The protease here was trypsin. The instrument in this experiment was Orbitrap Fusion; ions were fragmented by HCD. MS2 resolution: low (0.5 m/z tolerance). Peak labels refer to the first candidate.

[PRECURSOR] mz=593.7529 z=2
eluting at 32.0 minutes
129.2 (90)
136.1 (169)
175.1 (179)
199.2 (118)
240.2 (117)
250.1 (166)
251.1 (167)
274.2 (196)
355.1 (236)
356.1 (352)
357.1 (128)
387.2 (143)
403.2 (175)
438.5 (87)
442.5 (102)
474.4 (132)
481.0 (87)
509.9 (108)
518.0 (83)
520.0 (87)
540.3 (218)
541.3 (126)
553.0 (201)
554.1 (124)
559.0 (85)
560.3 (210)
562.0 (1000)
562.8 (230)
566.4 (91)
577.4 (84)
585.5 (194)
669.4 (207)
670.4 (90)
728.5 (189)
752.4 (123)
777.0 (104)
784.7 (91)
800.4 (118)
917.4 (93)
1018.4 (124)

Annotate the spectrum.
y1 at 175.1; y2 at 274.2; y3 at 403.2; y4 at 540.3; y5 at 669.4; y6 at 800.4; y7^2 at 474.4; b2 at 240.2; b3 at 387.2; b4 at 518.0; y5 13C at 670.4

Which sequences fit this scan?
[Gln->pyro-Glu]-QQM[Oxidation]MEHEVR
Estimated probability: 0.98
Other contenders: n/a

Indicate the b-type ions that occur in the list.
b2, b3 and b4.

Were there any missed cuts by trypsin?
Missed cleavages: none.

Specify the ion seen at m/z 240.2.
You are looking at b2 at m/z 240.2, which corresponds to the first 2 residues (QQ), charge 1+.

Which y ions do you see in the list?
y1, y2, y3, y4, y5, y6 and y7.